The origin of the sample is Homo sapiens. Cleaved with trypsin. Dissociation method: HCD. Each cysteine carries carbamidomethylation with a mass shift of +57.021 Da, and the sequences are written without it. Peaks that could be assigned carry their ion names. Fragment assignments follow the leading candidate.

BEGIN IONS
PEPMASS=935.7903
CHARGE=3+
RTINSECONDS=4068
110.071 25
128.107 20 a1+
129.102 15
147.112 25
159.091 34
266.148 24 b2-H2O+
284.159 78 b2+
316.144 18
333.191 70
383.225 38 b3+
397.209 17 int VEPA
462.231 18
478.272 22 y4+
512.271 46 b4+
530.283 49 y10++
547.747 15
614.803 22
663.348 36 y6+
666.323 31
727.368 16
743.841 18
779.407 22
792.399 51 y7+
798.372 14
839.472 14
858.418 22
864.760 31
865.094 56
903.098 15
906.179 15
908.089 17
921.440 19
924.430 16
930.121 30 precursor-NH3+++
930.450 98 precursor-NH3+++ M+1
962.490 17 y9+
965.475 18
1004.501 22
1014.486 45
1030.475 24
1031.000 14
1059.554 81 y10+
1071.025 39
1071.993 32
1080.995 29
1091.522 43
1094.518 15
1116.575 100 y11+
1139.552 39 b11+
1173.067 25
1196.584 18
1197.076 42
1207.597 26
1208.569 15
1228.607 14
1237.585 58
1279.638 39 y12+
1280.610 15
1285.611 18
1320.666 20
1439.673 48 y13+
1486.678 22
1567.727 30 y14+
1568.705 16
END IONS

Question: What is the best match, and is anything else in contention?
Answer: [Acetyl]-LQVEPAVDTSGVQCYGPGIEGQGVFR (99%)

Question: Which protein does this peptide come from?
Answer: Filamin-A (FLNA, P21333), residues 1247 to 1272.

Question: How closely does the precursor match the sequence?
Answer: We calculate m/z 935.7886, so the error is +1.8 ppm.

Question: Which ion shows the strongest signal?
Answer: The ion y11+ gives the peak at m/z 1116.575; it corresponds to the last 11 residues (GPGIEGQGVFR), charge 1+.